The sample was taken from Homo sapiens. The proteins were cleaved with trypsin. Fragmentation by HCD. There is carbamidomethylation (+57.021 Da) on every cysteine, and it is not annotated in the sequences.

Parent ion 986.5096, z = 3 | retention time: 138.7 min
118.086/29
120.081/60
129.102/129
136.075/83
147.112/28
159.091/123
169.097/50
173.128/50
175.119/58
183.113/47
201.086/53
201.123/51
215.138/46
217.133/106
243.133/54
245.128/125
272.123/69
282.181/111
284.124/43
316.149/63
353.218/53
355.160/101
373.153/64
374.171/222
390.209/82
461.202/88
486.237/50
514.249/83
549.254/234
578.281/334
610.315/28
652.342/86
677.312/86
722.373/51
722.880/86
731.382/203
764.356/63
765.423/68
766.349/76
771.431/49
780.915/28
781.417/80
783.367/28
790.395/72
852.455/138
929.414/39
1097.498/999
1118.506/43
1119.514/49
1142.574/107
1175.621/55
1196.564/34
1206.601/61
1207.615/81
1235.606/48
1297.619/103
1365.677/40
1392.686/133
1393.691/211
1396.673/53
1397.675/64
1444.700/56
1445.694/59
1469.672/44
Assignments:
  175.119 y1
  390.209 y3
  766.349 y6
  929.414 y7
  1097.498 y9
  549.254 y9^2+
  1196.564 y10
  1297.619 y11
  1396.673 y12
  243.133 b2
  514.249 b5
  677.312 b6
  790.395 b7
  1175.621 b11
  731.382 b14^2+
  780.915 b15^2+
  722.373 b14-H2O^2+
  215.138 a2
  169.097 int. PA
  173.128 int. TV-CO
  183.113 int. TV-H2O
  201.086 int. AE
  201.123 int. TV
  272.123 int. AEA
  120.081 F immonium
  136.075 Y immonium
  722.880 b14-H2O^2+ M+1
  781.417 b15^2+ M+1
  1397.675 y12 M+1
Proposed peptide: EIAEAYLGKTVTNAVVTVPAYFNDSQR picked at isotope +1 (90%)
Modified residues: none
Explained intensity: 50%
Species: Homo sapiens